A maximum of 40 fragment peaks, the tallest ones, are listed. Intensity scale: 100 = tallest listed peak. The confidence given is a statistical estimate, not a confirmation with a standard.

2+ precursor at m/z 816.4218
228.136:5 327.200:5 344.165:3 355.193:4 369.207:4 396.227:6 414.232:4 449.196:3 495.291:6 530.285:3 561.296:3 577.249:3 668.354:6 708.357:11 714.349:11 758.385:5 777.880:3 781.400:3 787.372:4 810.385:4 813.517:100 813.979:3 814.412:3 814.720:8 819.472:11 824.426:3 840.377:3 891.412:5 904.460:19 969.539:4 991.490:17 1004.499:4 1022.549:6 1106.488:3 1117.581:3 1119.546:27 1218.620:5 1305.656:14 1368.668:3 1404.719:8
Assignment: VQVSVQSPEGITTMR
Estimated probability: 90%
Alternatives: none in contention
Matched intensity: 35%
Neutral mass: 1630.829 Da
Annotated peaks: b2 228.136; b3 327.200; b4-H2O 396.227; b4 414.232; b5-H2O 495.291; y14-NH3 2+ 758.385; y8 904.460; y9 991.490; y10 1119.546; y11 1218.620; y12 1305.656; y13 1404.719

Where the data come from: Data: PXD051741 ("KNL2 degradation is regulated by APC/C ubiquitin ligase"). Sample organism: Arabidopsis thaliana. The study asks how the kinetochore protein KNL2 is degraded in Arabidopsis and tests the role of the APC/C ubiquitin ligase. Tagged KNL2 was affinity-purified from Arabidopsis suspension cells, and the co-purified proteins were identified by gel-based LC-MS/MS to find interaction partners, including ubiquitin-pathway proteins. Sample conditions: extract: IgG bead affinity purification, in-gel tryptic digest. The enzyme used for digestion was trypsin. Mass spectrometer used: maXis.